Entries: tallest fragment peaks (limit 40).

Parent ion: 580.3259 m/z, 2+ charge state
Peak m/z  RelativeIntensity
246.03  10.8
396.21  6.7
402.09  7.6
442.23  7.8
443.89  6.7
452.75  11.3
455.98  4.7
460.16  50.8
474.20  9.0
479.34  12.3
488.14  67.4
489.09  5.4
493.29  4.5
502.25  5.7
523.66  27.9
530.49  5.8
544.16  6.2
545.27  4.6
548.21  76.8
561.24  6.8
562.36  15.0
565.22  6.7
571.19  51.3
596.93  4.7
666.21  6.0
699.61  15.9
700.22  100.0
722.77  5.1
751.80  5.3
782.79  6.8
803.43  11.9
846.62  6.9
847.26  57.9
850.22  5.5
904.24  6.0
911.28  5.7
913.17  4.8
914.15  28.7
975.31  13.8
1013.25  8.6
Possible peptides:
#1 IAKM(+15.99)PEVEVK, 99%
Mods: oxidation on M4; Intensity explained: 59%; Bond coverage: 7 of 9; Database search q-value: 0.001; Protein: 23S rRNA m(5)U-1939 methyltransferase (C8U37_10689, A0A2T5IMB5); Species: Trichococcus patagoniensis; Observed mass: 1158.637 Da
Ions assigned: y2 +VK (246.03) | y4 +VE (474.20) | y6 +PE (700.22) | y7 +M(+15.99) (847.26) | y8 +K (975.31) | y8++ (488.14) | y9++ +A (523.66) | b4 (460.16) | b9 (1013.25) | y8-H2O++ (479.34) | b4-H2O (442.23) | parent-H2O++ (571.19)

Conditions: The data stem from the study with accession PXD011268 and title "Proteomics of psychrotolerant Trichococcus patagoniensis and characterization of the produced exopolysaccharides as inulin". The sample derives from Trichococcus patagoniensis. Sample conditions: strain: DSM 18806T; material: cells; treatment: growth at 0 °C; extract: French press lysate, in-gel tryptic digest; fraction: gel slice b. enzyme=trypsin. Spectra were acquired by CID fragmentation; the instrument was LTQ Orbitrap. Fragment m/z values are accurate only to about 0.5.